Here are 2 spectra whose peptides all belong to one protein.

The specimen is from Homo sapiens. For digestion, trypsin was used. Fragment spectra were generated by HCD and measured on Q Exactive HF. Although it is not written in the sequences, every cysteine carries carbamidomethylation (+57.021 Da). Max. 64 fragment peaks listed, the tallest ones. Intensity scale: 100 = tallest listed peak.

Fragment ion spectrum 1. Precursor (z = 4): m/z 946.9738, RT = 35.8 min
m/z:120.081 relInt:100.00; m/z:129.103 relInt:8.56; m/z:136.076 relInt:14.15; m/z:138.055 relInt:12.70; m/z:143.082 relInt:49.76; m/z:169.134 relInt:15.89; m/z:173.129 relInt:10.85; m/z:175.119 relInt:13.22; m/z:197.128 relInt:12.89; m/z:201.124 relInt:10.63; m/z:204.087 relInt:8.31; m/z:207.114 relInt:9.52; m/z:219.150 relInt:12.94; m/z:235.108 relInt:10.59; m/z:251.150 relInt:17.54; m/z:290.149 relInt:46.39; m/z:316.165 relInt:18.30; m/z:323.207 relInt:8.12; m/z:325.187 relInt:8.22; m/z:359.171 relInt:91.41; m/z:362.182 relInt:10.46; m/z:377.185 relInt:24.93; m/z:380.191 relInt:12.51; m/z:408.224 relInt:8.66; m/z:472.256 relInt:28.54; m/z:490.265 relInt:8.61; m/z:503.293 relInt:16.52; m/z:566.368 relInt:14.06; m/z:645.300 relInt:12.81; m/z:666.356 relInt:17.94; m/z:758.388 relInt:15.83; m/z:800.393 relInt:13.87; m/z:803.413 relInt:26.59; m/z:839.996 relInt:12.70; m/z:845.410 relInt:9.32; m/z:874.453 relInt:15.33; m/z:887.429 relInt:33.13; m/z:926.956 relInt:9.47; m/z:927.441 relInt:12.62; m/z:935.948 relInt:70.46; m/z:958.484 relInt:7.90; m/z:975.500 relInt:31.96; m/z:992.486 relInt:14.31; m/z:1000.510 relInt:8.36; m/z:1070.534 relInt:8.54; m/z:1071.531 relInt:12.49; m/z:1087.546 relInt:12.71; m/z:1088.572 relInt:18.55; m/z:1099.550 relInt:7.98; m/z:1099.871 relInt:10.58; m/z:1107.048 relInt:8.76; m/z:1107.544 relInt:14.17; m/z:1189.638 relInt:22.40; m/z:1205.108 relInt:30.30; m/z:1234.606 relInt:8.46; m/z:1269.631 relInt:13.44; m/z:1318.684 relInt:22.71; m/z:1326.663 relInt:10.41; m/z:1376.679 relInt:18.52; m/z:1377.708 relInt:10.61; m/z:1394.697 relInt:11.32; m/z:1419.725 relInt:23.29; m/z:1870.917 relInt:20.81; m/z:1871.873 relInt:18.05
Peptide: [Carbamyl]-VFSLSGSYIHLEPVAGTLPCGHTETITAHYTLNR
How sure: good
Matched peaks:
y1: 175.119
y4: 503.293
y5: 666.356
y6: 803.413
y7: 874.453
y8: 975.500
y9: 1088.572
y10: 1189.638
y11: 1318.684
y12: 1419.725
y15++: 887.429
y16: 1870.917
y16++: 935.948
y17++: 992.486
y19++: 1071.531
y20++: 1107.048
y22++: 1205.108
y23++: 1269.631
y25++: 1394.697
b1: 143.082
b2: 290.149
b3: 377.185
b4: 490.265
b12: 1376.679
y8-NH3: 958.484
y16-H2O++: 926.956
y16-NH3++: 927.441
b3-H2O: 359.171
b4-H2O: 472.256
internal-PV-CO: 169.134
internal-SL-CO: 173.129
internal-PV: 197.128
internal-SL: 201.124
internal-FS-CO: 207.114
internal-FS: 235.108
internal-IH: 251.150
internal-PVAG: 325.187
internal-HLE-H2O: 362.182
internal-HLE: 380.191
immonium F: 120.081
immonium Y: 136.076
y20++ 13C: 1107.544

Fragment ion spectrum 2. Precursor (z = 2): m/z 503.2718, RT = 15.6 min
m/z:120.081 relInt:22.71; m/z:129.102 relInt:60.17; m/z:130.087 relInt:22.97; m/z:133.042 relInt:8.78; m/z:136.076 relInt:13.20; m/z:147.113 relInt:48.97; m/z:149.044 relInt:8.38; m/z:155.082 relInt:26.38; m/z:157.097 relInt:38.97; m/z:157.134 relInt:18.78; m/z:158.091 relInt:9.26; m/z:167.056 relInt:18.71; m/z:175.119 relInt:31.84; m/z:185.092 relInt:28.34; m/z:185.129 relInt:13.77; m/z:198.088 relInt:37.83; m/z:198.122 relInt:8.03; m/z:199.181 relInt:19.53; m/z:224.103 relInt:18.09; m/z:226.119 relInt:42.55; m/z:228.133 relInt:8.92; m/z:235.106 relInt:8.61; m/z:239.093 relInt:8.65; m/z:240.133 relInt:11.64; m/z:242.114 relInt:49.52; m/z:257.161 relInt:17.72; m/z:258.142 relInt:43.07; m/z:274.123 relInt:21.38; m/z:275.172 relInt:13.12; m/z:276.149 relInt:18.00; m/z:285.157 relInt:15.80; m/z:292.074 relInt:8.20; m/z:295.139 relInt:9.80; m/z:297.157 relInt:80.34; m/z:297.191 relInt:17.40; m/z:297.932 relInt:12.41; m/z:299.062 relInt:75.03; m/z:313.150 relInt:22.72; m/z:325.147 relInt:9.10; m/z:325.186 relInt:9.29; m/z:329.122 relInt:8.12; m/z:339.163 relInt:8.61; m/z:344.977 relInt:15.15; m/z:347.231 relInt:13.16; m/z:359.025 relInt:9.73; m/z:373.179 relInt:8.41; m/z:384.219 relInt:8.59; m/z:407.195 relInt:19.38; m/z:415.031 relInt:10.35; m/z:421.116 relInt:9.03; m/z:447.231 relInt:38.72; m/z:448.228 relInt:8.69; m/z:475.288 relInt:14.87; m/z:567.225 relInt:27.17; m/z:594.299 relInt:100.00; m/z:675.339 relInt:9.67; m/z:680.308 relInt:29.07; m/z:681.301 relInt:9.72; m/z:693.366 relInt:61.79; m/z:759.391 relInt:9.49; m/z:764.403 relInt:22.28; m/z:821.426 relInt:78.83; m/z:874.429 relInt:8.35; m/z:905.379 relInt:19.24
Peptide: IAQW[Dioxidation]QSLK
How sure: good
Matched peaks:
y1: 147.113
y3: 347.231
y4: 475.288
y5: 693.366
y6: 821.426
b2: 185.129
y1-H2O: 129.102
y1-NH3: 130.087
y5-H2O: 675.339
y7-H2O: 874.429
a2: 157.134

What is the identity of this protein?
Pregnancy zone protein (PZP, P20742).

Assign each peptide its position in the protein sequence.
IAQWQSLK (174-181), VFSLSGSYIHLEPVAGTLPCGHTETITAHYTLNR (447-480).

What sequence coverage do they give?
42 of 1482 residues; coverage 3%.